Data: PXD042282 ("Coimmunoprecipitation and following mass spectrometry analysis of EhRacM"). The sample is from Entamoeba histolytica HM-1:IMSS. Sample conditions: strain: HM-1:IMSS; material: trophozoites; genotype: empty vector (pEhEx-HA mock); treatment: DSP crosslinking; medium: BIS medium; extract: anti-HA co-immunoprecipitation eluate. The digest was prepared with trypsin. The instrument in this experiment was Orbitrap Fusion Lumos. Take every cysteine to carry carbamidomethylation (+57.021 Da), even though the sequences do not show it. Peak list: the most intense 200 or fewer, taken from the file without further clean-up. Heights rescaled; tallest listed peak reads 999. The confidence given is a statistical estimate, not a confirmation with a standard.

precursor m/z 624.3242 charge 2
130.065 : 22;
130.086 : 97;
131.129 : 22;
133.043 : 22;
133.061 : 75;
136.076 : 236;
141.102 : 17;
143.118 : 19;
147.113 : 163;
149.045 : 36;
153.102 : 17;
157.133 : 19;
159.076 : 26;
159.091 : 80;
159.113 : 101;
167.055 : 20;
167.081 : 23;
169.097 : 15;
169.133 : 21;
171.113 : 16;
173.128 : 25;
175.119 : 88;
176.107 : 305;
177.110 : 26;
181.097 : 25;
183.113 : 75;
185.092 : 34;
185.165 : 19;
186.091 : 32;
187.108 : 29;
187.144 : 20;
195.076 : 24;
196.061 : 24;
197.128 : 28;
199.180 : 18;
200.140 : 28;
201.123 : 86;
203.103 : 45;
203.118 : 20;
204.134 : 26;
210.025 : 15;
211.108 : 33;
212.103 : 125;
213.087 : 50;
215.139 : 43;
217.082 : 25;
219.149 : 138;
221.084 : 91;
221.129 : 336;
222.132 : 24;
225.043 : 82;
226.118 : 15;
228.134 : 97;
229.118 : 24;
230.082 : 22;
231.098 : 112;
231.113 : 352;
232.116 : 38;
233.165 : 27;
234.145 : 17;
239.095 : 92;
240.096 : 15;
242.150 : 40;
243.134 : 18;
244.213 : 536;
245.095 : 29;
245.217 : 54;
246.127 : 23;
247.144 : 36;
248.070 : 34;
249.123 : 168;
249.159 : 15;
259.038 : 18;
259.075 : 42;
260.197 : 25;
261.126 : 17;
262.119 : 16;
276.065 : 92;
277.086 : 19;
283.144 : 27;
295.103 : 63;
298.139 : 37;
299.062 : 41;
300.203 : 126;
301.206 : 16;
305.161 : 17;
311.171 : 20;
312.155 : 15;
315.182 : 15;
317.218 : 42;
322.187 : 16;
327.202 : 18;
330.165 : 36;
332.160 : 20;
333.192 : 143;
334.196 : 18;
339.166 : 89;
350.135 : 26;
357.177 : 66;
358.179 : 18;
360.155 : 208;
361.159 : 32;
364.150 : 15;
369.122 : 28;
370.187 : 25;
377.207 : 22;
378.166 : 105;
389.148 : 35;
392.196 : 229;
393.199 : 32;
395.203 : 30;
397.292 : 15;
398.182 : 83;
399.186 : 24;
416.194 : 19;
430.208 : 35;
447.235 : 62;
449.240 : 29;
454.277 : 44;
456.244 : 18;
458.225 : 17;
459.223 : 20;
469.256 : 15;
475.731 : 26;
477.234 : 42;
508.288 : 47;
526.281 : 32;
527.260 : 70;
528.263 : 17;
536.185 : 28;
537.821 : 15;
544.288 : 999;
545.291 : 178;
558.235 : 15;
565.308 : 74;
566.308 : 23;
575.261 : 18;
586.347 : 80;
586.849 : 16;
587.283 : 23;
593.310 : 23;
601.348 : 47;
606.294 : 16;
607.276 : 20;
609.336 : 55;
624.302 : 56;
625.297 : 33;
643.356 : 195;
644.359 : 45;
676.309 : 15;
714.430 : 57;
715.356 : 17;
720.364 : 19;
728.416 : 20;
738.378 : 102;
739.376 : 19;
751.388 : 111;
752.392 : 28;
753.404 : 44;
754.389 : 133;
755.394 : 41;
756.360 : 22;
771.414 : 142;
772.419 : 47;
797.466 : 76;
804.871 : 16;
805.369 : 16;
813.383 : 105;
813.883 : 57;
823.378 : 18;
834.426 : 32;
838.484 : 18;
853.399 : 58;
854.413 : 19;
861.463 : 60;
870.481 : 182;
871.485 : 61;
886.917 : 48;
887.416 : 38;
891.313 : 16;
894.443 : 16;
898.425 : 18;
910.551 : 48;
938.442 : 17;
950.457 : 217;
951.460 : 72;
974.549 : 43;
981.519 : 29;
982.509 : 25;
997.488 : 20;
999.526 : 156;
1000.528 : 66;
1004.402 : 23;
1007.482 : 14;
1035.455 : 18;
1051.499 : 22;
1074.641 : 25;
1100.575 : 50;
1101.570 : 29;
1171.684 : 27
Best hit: FTEVQVPNWK (high, 99%)
Error: -0.6 ppm; Matched intensity: 47%; Observed mass: 1246.634 Da
Matched peaks: y4 at 544.29, b2-H2O at 231.11, a2 at 221.13, b3-H2O at 360.16, y5 at 643.36, y7 at 870.48, y4 M+1 at 545.29, b2 at 249.12, y1 at 147.11, y8 at 999.53, y2 at 333.19, y6 at 771.41, y6-NH3 at 754.39, int. PN at 212.10, int. TE at 231.10, b3 at 378.17, int. VQ at 228.13, y1-NH3 at 130.09, int. EVQ-H2O at 339.17, int. EV-CO at 201.12, int. PNW at 398.18, W immonium at 159.09, y4-NH3 at 527.26, y8 M+1 at 1000.53, int. EVQ at 357.18, y3 at 447.24, y7 M+1 at 871.49, int. TE-H2O at 213.09, y9 at 1100.58, y6 M+1 at 772.42, y5 M+1 at 644.36, int. TE-CO at 203.10, b4 at 477.23, y6-NH3 M+1 at 755.39, b2-H2O M+1 at 232.12, int. TEV at 330.17, y3-NH3 at 430.21, int. EV-H2O at 211.11, b3-H2O M+1 at 361.16, y4-H2O at 526.28, y9 M+1 at 1101.57, a4 at 449.24, y8-H2O at 981.52, int. VQ-CO at 200.14, int. VP at 197.13, int. EV at 229.12, a2 M+1 at 222.13, int. PNW M+1 at 399.19, b5-H2O at 587.28, int. VP-CO at 169.13, b4-H2O at 459.22, int. VPN at 311.17, int. VQV at 327.20, y2 M+1 at 334.20, b8-NH3 at 898.43, int. EVQ M+1 at 358.18, int. EVQV at 456.24, y4-NH3 M+1 at 528.26, int. TEVQ at 458.23, int. TEV-H2O at 312.16, y2-H2O at 315.18
Probable second peptide in the scan: DCLM[Oxidation]IFHGLK, charge 2, m/z 625.31; its peaks: y2 at 260.20, b2 at 276.07, y3 at 317.22, b3 at 389.15, y4 at 454.28, b4 at 536.19, y5 at 601.35, y6 at 714.43, y7 at 861.46, y8 at 974.55